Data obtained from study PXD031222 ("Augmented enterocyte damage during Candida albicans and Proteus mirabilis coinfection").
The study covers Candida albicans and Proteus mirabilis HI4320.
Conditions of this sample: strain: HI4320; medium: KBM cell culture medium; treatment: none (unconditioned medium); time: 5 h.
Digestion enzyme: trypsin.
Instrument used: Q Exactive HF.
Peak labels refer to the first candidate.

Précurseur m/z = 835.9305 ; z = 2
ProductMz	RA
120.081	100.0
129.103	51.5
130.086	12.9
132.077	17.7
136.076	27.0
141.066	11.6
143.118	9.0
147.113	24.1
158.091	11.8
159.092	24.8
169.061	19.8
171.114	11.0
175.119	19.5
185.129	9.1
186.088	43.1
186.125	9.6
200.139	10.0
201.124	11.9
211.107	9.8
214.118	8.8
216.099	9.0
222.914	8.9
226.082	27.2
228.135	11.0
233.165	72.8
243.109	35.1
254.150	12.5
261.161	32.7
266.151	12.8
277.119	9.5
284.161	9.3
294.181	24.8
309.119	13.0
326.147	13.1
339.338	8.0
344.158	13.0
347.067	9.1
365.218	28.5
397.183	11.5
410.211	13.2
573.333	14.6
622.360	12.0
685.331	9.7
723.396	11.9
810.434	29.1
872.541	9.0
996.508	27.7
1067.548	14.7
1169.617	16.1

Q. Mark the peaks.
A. 147.113: y1 +K; 294.181: y2 +F; 365.218: y3 +A; 622.360: y6 +GTV; 723.396: y7 +T; 810.434: y8 +S; 996.508: y9 +W; 1067.548: y10 +A; 261.161: b2 +FI; 129.103: y1-H2O; 130.086: y1-NH3; 233.165: a2; 143.118: int(VA-CO); 171.114: int(VA); 200.139: int(IN-CO); 201.124: int(TV); 228.135: int(IN); 243.109: int(NQ); 326.147: int(NQT-H2O); 344.158: int(NQT); 120.081: immonium F; 159.092: immonium W

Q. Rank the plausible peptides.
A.
- FINQTAWSTGTVAFK 0.99

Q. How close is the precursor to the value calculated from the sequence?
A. Against the calculated m/z of 835.9305, the error is 0.0 ppm.

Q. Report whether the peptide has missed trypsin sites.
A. Zero.

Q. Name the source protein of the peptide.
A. Phage-related protein (PMI3496, B4F2R2, Proteus mirabilis), residues 165 to 179.

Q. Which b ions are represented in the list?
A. b2.